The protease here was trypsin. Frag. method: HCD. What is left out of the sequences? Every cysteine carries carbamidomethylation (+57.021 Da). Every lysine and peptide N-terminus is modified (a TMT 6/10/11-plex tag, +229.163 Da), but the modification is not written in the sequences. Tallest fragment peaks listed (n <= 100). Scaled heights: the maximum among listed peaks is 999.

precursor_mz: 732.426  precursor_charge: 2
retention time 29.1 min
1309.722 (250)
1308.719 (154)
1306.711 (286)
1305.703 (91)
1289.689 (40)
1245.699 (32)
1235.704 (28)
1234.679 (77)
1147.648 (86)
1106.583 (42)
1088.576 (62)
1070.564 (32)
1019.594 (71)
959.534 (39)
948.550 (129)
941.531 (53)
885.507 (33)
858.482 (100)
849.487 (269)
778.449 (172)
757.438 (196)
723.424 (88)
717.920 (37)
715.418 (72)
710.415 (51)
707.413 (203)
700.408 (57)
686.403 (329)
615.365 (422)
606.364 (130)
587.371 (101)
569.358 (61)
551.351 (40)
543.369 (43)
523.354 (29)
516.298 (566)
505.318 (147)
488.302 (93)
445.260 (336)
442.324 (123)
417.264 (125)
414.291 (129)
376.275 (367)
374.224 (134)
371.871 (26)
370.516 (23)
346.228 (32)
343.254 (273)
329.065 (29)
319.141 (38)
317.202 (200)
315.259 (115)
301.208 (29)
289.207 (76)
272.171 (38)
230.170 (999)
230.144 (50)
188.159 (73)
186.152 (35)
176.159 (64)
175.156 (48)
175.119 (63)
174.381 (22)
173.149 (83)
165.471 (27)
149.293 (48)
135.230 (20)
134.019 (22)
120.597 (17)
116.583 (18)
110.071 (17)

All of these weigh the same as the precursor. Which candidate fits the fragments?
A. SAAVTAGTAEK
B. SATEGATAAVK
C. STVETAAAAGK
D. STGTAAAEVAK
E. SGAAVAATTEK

E: SGAAVAATTEK. The b and y ions that match come to 6 for A, 4 for B, 4 for C, 4 for D and 19 for E.

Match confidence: 99%
Matched peaks: cleaved tag at 230.170, a1 at 289.207, b1 at 317.202, a2 at 346.228, b2 at 374.224, y1 at 376.275, a3 at 417.264, b3 at 445.260, a4 at 488.302, y2 at 505.318, b4 at 516.298, a5 at 587.371, y3 at 606.364, b5 at 615.365, b6 at 686.403, y4 at 707.413, precursor-H2O²⁺ at 723.424, b7 at 757.438, y5 at 778.449, y6 at 849.487, b8 at 858.482, b9-H2O at 941.531, y7 at 948.550, b9 at 959.534, y8 at 1019.594, b10-H2O at 1070.564, b10 at 1088.576, y10 at 1147.648